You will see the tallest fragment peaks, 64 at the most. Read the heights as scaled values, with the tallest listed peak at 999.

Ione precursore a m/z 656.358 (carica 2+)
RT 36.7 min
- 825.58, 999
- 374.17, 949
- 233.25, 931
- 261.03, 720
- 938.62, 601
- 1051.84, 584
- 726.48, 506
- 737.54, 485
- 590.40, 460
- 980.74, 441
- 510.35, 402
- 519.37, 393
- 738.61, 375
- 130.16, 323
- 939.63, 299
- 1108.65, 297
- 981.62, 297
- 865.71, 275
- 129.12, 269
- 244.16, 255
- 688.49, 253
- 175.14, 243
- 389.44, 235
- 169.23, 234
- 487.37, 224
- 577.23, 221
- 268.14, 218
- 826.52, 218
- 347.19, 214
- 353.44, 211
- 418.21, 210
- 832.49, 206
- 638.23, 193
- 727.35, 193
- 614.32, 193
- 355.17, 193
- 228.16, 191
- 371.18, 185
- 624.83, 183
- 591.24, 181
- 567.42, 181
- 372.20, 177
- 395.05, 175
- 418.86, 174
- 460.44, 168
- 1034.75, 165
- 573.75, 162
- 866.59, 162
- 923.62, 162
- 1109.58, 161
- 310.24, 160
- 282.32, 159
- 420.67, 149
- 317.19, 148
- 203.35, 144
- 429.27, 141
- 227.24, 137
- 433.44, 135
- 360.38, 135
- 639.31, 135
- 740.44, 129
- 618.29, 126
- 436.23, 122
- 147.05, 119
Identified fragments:
m/z 825.58: y8
m/z 374.17: b3
m/z 233.25: a2
m/z 261.03: b2
m/z 938.62: y9
m/z 1051.84: y10
m/z 726.48: y7
m/z 519.37: b9²⁺
m/z 939.63: y9 13C
m/z 129.12: y1-H2O
m/z 389.44: y4
m/z 487.37: b4
m/z 826.52: y8 13C
m/z 727.35: y7 13C
m/z 923.62: b8
m/z 147.05: y1
Suggested sequence: M[+15.9949]ILIVAEHNGAK, 99%
Formula: C57H98N16O17S; Cleavages seen: 7 of 11; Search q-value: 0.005; Observed mass: 1310.701 Da; Stretches of unproven order: M1-I2, A6-H8, G10-A11

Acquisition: Proteins were proteolysed with trypsin. The experiment used HCD for fragmentation. Fragment m/z values are accurate only to about 0.5.